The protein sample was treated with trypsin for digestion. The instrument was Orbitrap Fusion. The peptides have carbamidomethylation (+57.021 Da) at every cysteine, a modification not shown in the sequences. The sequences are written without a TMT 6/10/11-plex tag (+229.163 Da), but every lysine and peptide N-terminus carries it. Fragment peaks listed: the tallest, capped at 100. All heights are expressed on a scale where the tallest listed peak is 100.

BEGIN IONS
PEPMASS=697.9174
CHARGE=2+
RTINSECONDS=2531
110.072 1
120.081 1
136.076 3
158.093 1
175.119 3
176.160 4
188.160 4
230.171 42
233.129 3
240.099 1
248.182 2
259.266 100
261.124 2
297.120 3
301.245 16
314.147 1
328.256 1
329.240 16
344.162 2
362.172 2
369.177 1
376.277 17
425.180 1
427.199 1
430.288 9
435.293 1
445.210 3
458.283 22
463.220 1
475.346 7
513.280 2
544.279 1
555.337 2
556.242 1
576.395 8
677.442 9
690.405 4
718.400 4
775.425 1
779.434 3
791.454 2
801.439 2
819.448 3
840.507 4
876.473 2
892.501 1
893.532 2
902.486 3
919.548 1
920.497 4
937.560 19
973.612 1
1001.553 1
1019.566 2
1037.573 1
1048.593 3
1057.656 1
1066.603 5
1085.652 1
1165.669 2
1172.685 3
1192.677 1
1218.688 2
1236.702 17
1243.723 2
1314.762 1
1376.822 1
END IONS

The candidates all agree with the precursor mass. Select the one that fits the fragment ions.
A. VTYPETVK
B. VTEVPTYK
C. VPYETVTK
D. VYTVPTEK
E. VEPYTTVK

The answer is E, VEPYTTVK. Per candidate, the matched b and y ions number 10 for A, 5 for B, 8 for C, 4 for D and 14 for E.

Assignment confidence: 0.99
Ion assignments: Y immonium = 136.08, tag ion = 230.17, internal PY-CO = 233.13, internal PY = 261.12, a1 = 301.25, b1 = 329.24, internal PYT-H2O = 344.16, internal PYT = 362.17, y1 = 376.28, a2 = 430.29, b2 = 458.28, internal PYTT = 463.22, y2 = 475.35, b3 = 555.34, y3 = 576.40, y4 = 677.44, a4 = 690.41, b4 = 718.40, a5 = 791.45, b5-H2O = 801.44, b5 = 819.45, y5 = 840.51, a6 = 892.50, b6-H2O = 902.49, y6-H2O = 919.55, b6 = 920.50, y6 = 937.56, b7-H2O = 1001.55, b7 = 1019.57, y7-H2O = 1048.59, y7 = 1066.60